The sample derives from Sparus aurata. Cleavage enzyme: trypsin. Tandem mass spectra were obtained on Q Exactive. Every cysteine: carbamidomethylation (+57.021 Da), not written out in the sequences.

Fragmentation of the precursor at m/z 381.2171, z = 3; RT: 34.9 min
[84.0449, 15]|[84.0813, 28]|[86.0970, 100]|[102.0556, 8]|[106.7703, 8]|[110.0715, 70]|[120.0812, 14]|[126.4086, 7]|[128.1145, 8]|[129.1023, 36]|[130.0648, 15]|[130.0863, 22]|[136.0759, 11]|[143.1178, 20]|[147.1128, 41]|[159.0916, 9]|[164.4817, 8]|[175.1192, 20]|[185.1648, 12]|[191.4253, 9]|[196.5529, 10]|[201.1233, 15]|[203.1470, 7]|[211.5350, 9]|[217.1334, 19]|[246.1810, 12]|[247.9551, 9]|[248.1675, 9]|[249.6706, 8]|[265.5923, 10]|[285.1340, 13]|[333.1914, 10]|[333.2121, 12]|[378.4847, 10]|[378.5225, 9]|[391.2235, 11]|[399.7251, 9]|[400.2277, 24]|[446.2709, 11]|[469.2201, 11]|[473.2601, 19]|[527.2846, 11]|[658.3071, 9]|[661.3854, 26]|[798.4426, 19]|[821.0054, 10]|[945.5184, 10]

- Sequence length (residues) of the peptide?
  The peptide has 10 residues.

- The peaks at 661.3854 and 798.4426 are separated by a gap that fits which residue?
  For a gap of 137.0572, the match is histidine (H), with residue mass 137.0589.

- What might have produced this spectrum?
  VPFHSLQSVK
Confidence: very strong, 99%

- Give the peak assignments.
  147.1128 [y1] | 246.1810 [y2] | 333.2121 [y3] | 661.3854 [y6] | 798.4426 [y7] | 399.7251 [y7^2] | 945.5184 [y8] | 473.2601 [y8^2] | 129.1023 [y1-H2O] | 130.0863 [y1-NH3] | 201.1233 [internal SL] | 285.1340 [internal FH] | 469.2201 [internal PFHS] | 84.0449 [imm Q-NH3] | 84.0813 [imm K-NH3] | 86.0970 [imm L/I] | 110.0715 [imm H] | 120.0812 [imm F]

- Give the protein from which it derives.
  Carboxypeptidase A1 (CPA1, A0A671V027), residues 101 to 110.

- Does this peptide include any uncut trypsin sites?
  There are none.